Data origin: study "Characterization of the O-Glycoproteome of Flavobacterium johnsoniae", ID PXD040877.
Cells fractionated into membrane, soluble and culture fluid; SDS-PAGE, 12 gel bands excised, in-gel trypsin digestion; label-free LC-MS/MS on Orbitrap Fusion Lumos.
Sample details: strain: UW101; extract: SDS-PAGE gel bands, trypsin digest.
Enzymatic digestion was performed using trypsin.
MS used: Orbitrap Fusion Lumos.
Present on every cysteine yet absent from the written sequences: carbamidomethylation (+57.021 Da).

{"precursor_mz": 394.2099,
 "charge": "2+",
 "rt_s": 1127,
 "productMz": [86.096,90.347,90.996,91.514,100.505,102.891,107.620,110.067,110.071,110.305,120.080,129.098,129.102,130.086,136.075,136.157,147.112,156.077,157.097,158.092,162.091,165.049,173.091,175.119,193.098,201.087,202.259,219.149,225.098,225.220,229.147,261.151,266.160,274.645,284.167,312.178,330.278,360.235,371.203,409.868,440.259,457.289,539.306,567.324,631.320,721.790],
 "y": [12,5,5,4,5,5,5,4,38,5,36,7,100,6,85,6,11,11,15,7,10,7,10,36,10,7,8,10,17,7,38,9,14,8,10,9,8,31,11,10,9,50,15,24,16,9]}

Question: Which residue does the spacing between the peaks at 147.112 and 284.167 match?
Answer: The interval measures 137.055 and matches histidine (H), residue mass 137.059.

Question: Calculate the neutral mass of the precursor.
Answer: 786.405 Da [(m/z − 1.00728) × 2].

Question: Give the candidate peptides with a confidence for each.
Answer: GVM(ox)LSHK (95%)

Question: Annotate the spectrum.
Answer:
mz,ion
147.112,y_1
284.167,y_2
371.203,y_3
631.320,y_5
157.097,b_2
130.086,y_1-NH3
266.160,y_2-H2O
567.324,y_5-CH4SO
129.102,a_2
86.096,imm. L/I
110.071,imm. H